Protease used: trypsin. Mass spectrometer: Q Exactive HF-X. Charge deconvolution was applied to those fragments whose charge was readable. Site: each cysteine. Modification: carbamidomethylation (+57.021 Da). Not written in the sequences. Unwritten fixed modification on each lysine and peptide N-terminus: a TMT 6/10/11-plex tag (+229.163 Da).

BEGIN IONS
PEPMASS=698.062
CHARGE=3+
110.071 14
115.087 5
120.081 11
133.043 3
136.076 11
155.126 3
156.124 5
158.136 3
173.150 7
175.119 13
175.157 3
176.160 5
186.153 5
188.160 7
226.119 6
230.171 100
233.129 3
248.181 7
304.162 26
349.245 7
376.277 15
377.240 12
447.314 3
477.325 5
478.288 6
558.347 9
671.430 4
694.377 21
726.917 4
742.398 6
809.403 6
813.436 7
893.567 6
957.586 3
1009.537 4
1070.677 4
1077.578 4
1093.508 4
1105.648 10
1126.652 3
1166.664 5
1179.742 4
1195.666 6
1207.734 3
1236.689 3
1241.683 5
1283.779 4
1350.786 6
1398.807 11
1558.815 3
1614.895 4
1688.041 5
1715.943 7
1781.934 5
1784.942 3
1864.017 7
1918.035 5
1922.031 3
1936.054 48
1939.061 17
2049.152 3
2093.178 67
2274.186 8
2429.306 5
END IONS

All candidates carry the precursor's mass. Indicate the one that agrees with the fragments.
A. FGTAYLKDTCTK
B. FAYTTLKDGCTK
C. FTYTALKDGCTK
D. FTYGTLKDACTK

Option C, FTYTALKDGCTK. b and y ions matched to peaks: 4 for A, 10 for B, 14 for C and 6 for D.

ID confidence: firm
Peak assignments:
230.171  cleaved tag
694.377  y4
376.277  y1
377.240  b1
136.076  immonium Y
120.081  immonium F
1398.807  b8
813.436  b5
349.245  a1
1715.943  y11
742.398  b4
809.403  y5
1350.786  y8
478.288  b2
1166.664  y6
477.325  y2
1614.895  y10
1283.779  b7
133.043  immonium C(cam)